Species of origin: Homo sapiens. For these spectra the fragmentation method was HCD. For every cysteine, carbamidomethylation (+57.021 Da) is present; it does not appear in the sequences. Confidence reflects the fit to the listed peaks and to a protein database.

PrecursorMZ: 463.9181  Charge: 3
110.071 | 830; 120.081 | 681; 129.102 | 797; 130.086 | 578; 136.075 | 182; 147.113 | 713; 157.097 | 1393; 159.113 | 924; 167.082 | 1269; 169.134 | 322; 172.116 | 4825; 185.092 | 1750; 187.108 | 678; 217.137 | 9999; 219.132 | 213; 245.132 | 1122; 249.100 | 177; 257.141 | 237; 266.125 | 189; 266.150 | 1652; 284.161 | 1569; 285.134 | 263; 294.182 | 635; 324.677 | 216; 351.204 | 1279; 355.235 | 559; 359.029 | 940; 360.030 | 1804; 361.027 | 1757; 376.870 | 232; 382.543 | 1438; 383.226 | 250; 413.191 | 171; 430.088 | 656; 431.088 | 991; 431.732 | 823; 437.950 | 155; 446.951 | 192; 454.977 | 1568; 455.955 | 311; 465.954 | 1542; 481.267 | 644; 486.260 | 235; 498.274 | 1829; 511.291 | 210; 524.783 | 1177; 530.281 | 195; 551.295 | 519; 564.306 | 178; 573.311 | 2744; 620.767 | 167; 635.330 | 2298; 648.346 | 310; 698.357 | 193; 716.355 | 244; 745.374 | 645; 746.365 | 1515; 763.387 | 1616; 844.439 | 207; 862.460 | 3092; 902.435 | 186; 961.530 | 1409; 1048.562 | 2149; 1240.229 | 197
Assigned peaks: 147.113 = y1, 294.182 = y2, 351.204 = y3, 498.274 = y4, 635.330 = y5, 763.387 = y6, 862.460 = y7, 431.732 = y7(2+), 961.530 = y8, 481.267 = y8(2+), 1048.562 = y9, 524.783 = y9(2+), 573.311 = y10(2+), 382.543 = y10(3+), 245.132 = b2, 129.102 = y1-H2O, 130.086 = y1-NH3, 746.365 = y6-NH3, 564.306 = y10-H2O(2+), 217.137 = a2, 157.097 = int(PS-CO), 159.113 = int(SV-CO), 167.082 = int(PS-H2O), 185.092 = int(PS), 187.108 = int(SV), 257.141 = int(HF-CO), 266.125 = int(QH), 266.150 = int(PSV-H2O), 284.161 = int(PSV), 285.134 = int(HF), 413.191 = int(QHF), 511.291 = int(PSVVQ), 648.346 = int(PSVVQH), 110.071 = immonium H, 120.081 = immonium F
Top candidate: MLPSVVQHFGFK (confidence 99%)
Mods: none
Calculated mass: 1388.7275 Da
Explained intensity: 71%
Bonds covered: 10 of 11
Species: Homo sapiens
Measured neutral mass: 1388.732 Da